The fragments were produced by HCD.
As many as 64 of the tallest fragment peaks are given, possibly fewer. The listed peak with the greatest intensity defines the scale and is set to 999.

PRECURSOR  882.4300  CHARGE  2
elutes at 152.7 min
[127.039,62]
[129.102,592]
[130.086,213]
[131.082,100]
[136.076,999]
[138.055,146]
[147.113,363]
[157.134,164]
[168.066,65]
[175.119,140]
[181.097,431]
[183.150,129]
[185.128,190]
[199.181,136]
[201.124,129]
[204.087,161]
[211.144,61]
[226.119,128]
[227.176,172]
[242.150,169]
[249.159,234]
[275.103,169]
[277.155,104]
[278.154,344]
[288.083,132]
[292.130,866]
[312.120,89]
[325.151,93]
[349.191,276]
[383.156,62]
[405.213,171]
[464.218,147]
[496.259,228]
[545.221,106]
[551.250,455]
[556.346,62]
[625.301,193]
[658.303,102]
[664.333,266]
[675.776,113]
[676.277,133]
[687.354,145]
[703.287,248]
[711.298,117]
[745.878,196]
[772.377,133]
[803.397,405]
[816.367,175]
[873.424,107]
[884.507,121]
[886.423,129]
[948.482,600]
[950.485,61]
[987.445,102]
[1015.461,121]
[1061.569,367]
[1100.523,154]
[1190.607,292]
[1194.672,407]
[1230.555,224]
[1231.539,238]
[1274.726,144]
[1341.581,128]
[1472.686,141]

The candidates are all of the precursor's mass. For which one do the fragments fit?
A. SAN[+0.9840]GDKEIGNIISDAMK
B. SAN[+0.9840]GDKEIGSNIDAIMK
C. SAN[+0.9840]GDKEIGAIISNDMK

A - SAN[+0.9840]GDKEIGNIISDAMK.

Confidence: near certain, 99%
Assignments: {"y(1)": 147.113, "y(2)": 278.154, "y(3)": 349.191, "y(4)": 464.218, "y(5)": 551.250, "y(6)": 664.333, "y(9)": 948.482, "y(10)": 1061.569, "y(11)": 1190.607, "y(14)++": 745.878, "y(15)++": 803.397, "b(7)": 703.287, "b(8)": 816.367, "b(10)": 987.445, "b(11)": 1100.523, "y(1)-H2O": 129.102, "y(1)-NH3": 130.086, "a(2)": 131.082, "precursor-H2O++": 873.424, "int N[+0.9840]GD": 288.083}